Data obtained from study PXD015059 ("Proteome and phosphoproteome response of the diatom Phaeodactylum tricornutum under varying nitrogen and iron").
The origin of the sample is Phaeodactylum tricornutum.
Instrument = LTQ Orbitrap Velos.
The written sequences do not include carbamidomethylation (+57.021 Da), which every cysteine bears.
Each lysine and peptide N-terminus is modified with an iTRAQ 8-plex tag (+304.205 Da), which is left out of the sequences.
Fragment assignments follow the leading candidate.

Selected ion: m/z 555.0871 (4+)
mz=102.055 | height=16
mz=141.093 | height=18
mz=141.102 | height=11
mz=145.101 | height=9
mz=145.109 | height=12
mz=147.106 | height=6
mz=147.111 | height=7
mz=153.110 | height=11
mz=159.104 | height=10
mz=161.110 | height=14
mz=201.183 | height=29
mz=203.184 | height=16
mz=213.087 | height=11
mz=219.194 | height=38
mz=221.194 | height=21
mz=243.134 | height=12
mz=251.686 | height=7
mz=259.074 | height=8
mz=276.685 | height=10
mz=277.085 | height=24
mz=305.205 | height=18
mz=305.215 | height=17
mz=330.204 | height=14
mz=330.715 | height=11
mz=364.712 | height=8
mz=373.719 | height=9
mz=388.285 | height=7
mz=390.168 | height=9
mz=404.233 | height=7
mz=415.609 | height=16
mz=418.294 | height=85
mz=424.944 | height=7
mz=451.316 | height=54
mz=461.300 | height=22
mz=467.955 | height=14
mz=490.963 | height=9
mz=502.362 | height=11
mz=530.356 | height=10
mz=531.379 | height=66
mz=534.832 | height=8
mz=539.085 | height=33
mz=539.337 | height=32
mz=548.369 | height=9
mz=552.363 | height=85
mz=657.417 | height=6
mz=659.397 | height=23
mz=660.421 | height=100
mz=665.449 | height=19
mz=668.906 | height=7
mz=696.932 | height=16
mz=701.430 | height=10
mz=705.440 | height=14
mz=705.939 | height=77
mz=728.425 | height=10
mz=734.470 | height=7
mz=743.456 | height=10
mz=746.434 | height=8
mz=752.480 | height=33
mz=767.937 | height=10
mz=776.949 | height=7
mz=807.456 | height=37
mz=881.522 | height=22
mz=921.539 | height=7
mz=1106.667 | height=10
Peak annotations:
451.316 y1
552.363 y2
276.685 y2^2+
665.449 y3
752.480 y4
881.522 y5
657.417 y6^2+
705.939 y7^2+
418.294 b1
531.379 b2
660.421 b3
807.456 b4
668.906 b6^2+
776.949 b8^2+
734.470 y4-H2O
696.932 y7-H2O^2+
743.456 b4-CH4SO
767.937 b8-H2O^2+
539.085 precursor-CH4SO^4+
243.134 int LE
259.074 int EM(+15.99)-H2O
277.085 int EM(+15.99)
390.168 int LEM(+15.99)
502.362 int PK-CO
530.356 int PK
659.397 int PKE
746.434 int PKES
102.055 imm. E
305.215 intact tag
539.337 precursor-CH4SO^4+ M+1
Plausible peptides:
  LLEM(+15.99)PKESLTK (0.99)
Molecular formula: C78[13C]21H173N22[15N]3O28S; Precursor mass error: -1.1 ppm; Bonds covered: 10 of 10; Observed mass: 2216.319 Da; Stretches of unproven order: none